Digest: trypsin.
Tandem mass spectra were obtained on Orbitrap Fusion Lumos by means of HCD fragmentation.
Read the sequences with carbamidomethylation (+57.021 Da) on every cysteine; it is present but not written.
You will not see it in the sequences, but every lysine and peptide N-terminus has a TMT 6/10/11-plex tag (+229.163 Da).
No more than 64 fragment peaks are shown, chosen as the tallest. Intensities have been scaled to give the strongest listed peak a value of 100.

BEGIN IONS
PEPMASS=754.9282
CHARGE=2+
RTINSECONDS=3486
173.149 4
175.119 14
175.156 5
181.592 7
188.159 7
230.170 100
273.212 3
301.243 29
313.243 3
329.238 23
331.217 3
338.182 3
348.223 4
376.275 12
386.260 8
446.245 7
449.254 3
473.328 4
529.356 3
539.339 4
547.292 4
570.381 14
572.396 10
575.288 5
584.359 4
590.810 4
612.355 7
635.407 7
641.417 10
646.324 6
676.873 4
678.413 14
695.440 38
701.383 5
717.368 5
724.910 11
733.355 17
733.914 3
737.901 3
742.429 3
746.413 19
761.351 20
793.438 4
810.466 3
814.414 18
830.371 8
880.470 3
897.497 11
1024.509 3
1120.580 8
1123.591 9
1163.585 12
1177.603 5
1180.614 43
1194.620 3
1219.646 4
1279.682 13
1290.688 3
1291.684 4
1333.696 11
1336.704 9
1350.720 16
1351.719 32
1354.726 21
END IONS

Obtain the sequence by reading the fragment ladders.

Given a precursor m/z of 754.9282 and a charge of 2+, the neutral mass equals 1507.842 Da.

y series (read from the C-terminus; start 19.018, water plus a proton):
y1 175.119: +156.101 = R
y2 338.182: +163.063 = Y
y3 695.440: +357.258 = K(+229.16)
y4 810.466: +115.026 = D
y5 897.497: +87.031 = S
y7 1123.591: +226.094 = a gap consistent with E + P
y8 1180.614: +57.023 = G
Gap between the last y ion and the whole peptide (MH+): 328.24 = V with the terminal +229.16

b series | from N-terminus | start H+ (1.007):
b1 329.238: +328.231 = V with the terminal +229.16
b2 386.260: +57.022 = G
b4 612.355: +226.095 = a gap consistent with E + P
b6 814.414: +202.059 = a gap consistent with A + M, or D + S
Difference between MH+ less water and the last b ion: 676.42 = an unassigned stretch

The steps fix VG{226.095}SDKYR, where a mass stands for residues that they leave open.

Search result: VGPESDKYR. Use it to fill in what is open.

Gap 226.095 -> PE (226.095)
Peptide mass: 1507.840 Da (calculated).

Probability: 0.99
Fragment matches:
175.119 → y1
230.170 → intact tag
301.243 → a1
329.238 → b1
338.182 → y2
386.260 → b2
449.254 → y5++
584.359 → a4
590.810 → y8++
612.355 → b4
678.413 → y3-NH3
695.440 → y3
746.413 → prec-NH3++
793.438 → y4-NH3
810.466 → y4
814.414 → b6
880.470 → y5-NH3
897.497 → y5
1123.591 → y7
1163.585 → y8-NH3
1180.614 → y8